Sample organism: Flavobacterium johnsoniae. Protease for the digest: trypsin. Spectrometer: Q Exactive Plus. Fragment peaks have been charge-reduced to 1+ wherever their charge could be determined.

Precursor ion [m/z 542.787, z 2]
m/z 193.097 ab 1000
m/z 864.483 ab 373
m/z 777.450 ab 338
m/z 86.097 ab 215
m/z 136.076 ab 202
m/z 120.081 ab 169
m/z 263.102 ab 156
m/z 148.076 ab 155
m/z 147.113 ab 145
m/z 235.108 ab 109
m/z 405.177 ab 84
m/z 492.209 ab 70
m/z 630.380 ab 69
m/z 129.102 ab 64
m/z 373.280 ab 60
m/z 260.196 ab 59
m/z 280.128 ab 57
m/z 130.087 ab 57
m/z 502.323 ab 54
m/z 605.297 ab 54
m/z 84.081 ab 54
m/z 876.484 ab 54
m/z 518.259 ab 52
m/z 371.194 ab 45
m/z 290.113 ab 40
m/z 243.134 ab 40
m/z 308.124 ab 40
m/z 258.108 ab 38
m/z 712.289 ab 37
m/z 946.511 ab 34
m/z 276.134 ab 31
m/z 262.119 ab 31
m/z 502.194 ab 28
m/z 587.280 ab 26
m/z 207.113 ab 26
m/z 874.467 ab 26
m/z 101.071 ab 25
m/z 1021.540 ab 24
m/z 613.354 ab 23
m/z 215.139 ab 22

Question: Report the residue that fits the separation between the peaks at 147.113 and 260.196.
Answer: The gap comes to 113.083. The residue that fits is leucine or isoleucine (L/I), residue mass 113.084.

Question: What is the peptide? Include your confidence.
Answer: (cam)-YSFQELIK, probable, 85%

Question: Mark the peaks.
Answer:
* 84.081 = immonium K-NH3
* 86.097 = immonium L/I
* 101.071 = immonium Q
* 120.081 = immonium F
* 129.102 = y1-H2O
* 130.087 = y1-NH3
* 136.076 = immonium Y
* 147.113 = y1
* 193.097 = a1
* 207.113 = internal SF-CO
* 215.139 = internal EL-CO
* 235.108 = internal SF
* 243.134 = internal EL
* 258.108 = internal QE
* 260.196 = y2
* 276.134 = internal FQ
* 280.128 = a2
* 290.113 = b2-H2O
* 308.124 = b2
* 371.194 = internal QEL
* 373.280 = y3
* 405.177 = internal FQE
* 492.209 = internal SFQE
* 502.323 = y4
* 518.259 = internal FQEL
* 613.354 = y5-NH3
* 630.380 = y5
* 712.289 = b5
* 777.450 = y6
* 864.483 = y7

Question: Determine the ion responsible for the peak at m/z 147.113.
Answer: The peak at m/z 147.113 belongs to y1, i.e. the last residue (K), charge 1+.

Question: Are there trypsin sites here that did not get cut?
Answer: The peptide contains none.